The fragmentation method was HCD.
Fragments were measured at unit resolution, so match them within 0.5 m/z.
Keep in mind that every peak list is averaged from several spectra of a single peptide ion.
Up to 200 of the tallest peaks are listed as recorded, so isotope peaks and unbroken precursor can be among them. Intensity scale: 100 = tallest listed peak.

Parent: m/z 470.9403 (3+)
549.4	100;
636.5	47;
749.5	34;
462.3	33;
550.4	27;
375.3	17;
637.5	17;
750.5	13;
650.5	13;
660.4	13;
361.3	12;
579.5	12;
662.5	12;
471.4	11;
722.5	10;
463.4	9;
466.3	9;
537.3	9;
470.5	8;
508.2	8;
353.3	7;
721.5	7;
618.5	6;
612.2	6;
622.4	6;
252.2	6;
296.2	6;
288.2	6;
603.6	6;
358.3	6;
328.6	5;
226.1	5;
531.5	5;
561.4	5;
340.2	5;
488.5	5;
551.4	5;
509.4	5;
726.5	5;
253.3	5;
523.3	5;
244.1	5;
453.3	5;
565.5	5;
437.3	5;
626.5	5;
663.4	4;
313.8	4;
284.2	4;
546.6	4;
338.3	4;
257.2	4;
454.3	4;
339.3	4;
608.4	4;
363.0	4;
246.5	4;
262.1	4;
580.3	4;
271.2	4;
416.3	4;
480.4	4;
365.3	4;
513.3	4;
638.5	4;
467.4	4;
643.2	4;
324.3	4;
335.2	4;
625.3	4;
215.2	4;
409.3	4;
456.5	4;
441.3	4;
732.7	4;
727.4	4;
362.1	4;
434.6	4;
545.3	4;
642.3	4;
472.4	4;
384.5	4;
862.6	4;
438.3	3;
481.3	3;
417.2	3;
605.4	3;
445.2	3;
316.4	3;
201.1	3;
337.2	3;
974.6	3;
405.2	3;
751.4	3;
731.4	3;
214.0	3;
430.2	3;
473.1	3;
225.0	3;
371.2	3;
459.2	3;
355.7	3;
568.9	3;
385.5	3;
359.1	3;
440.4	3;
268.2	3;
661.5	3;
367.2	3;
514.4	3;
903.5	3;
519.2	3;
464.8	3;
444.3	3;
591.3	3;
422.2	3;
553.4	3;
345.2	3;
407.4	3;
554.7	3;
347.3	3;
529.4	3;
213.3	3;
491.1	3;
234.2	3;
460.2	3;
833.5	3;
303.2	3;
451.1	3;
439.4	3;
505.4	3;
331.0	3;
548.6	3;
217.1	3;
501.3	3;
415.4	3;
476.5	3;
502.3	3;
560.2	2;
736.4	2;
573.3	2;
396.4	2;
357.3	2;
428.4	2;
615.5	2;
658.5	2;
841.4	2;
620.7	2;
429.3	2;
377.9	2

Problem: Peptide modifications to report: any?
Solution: Nope.

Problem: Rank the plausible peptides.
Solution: VLSHAAGLISSSLR 99%

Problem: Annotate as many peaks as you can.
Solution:
ion	m/z
b2	213.3
y3	375.3
y4	462.3
y4 M+1	463.4
b10-H2O²⁺	466.3
y5	549.4
y5 M+1	550.4
b6	579.5
b6 M+1	580.3
b7	636.5
b7 M+1	637.5
y6	662.5
y6 M+1	663.4
b8	749.5
b8 M+1	750.5

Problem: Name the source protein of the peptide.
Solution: Probable diguanylate cyclase DgcQ (dgcQ, P76330), residues 455 to 468.

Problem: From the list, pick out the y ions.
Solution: y3, y4, y5 and y6.

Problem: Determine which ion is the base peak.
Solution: The peak at m/z 549.4 belongs to y5, i.e. the last 5 residues (SSSLR), charge 1+.

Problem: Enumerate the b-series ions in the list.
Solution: b2, b6, b7 and b8.